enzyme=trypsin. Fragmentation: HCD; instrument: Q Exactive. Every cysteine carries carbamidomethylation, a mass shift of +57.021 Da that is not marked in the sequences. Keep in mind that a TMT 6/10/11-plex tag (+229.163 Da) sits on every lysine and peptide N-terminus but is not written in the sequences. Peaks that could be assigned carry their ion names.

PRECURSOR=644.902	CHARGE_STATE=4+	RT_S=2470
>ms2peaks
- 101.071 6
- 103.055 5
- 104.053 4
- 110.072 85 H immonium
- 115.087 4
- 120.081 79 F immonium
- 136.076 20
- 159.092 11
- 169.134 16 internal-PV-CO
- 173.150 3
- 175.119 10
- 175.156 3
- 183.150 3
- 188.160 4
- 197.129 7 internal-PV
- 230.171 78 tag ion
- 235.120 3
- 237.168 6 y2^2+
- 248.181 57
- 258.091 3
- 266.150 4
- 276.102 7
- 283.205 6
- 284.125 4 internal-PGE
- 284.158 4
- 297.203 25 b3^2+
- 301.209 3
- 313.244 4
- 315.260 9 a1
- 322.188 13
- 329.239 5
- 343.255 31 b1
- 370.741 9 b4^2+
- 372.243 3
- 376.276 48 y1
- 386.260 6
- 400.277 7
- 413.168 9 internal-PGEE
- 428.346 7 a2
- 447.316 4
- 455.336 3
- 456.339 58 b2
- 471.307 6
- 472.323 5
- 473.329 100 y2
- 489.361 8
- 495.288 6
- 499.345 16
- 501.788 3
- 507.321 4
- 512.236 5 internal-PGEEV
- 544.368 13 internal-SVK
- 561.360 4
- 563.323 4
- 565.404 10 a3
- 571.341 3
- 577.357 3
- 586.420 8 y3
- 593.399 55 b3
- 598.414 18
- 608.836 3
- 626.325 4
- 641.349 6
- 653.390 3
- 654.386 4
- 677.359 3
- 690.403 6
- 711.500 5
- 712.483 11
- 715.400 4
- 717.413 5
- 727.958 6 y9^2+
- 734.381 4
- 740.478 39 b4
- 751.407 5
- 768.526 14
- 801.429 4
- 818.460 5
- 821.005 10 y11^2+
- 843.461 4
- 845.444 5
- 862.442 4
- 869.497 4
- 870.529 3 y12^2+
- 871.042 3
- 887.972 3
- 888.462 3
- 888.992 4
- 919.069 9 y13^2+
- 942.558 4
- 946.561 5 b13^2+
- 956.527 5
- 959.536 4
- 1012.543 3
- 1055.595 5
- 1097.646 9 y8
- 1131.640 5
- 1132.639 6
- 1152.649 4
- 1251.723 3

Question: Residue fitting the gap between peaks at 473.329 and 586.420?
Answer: The peaks are 113.091 apart, matching leucine or isoleucine (L/I) with residue mass 113.084.

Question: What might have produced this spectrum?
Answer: LIHFPVSVKPGEEVIPK
P(correct): 99%

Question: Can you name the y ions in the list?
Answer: y1, y2, y3, y8, y9, y11, y12 and y13.

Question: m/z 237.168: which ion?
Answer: m/z 237.168 is identified as y2^2+, representing the last 2 residues (PK), charge 2+.

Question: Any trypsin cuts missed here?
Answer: No missed sites.